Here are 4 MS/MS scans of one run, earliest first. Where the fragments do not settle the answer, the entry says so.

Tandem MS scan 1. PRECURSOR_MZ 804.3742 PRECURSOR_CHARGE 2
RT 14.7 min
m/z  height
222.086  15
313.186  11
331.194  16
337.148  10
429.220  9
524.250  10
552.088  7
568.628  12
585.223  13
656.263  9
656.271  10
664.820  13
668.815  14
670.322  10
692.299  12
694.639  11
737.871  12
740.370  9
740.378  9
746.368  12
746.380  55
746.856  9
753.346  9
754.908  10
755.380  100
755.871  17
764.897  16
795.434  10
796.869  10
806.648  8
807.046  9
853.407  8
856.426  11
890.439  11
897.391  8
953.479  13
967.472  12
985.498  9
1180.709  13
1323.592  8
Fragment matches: y3 +PSK = 331.19, y5 +SS[+79.9663] = 585.22, y6 +A = 656.26, y9 +AAV = 897.39, y13 2+ = 668.82, b9 = 853.41, y3-H2O = 313.19, y11-H3PO4 = 985.50, prec-H3PO4 2+ = 755.38
Proposed sequence: AAERPGEAAVASS[+79.9663]PSK (confidence 0.70) / AAERPGEAAVAS[+79.9663]SPSK (confidence 0.10) / something unlisted (confidence 0.20)
The doubt is over which residue is modified.

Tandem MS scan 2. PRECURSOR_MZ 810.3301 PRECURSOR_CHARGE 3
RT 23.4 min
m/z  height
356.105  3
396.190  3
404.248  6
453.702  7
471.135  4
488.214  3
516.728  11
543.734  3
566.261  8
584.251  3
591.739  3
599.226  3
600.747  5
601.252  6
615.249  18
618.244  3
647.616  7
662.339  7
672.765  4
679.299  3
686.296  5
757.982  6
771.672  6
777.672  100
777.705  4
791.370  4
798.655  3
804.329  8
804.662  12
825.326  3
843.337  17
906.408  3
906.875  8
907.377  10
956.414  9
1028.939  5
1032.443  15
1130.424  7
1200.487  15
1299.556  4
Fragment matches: y3 +KEK = 404.25, b6 = 843.34, b6-H2O = 825.33, prec-NH3 3+ = 804.33, prec-NH3 3+ isotope = 804.66
Proposed sequence: QVTRDY[+79.9663]DEEEQGYDSEKEK selected as M+1 (confidence 0.30) / QVTRDYDEEEQGY[+79.9663]DSEKEK selected as M+1 (confidence 0.05) / something unlisted (confidence 0.65)
The doubt is over which residue is modified.

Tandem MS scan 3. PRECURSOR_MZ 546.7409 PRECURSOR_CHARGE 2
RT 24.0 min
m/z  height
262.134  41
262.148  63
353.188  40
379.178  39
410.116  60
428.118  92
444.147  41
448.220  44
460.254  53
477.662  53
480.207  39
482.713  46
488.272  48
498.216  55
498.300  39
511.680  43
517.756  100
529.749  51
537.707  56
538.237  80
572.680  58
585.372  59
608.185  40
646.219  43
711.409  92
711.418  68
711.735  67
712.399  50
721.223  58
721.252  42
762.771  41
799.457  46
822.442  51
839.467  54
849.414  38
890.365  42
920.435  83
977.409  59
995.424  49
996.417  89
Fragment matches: y9 = 995.42, y9 2+ = 498.22, b3 +PSY[+79.9663] = 428.12, b5 +AF = 646.22, y8-H2O = 890.37, y9-H2O = 977.41, b3-H2O = 410.12, prec-NH3 2+ = 538.24
Proposed sequence: PSY[+79.9663]AFGSVGK (confidence 0.30) / something unlisted (confidence 0.70)

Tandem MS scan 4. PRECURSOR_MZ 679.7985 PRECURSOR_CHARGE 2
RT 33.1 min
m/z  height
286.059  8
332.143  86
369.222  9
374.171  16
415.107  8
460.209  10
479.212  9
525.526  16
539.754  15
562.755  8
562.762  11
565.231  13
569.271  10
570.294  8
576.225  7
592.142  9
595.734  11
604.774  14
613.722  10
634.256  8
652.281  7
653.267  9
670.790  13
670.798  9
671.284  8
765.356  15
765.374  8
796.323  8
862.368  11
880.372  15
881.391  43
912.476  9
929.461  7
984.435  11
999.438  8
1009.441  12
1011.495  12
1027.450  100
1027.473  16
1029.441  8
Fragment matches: y3 +PES = 332.14, y4 +F = 479.21, b5 = 565.23, b6 +S = 652.28, b7 +L = 765.36, b8 +D = 880.37, b9 +F = 1027.45, b10 2+ +P = 562.76, y5-H2O = 576.23, b6-H2O = 634.26, b7-H2O 2+ = 374.17, b8-H2O = 862.37, b9-H3PO4 = 929.46, b9-H2O = 1009.44, prec-H2O 2+ = 670.79, prec-NH3 2+ = 671.28
Proposed sequence: KTS[+79.9663]PASLDFPES (confidence 0.90) / KT[+79.9663]SPASLDFPES (confidence 0.05)
The doubt is over which residue is modified.
Bonds covered: 6 of 11 | Residues the ladder does not order: K1-A5, E11-S12

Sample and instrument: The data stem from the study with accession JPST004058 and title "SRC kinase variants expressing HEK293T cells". Material from Homo sapiens was analysed. Experimental condition: strain: HEK293T; material: cell lysate; extract: TiO2 phosphopeptide enrichment. The proteins had been digested by trypsin.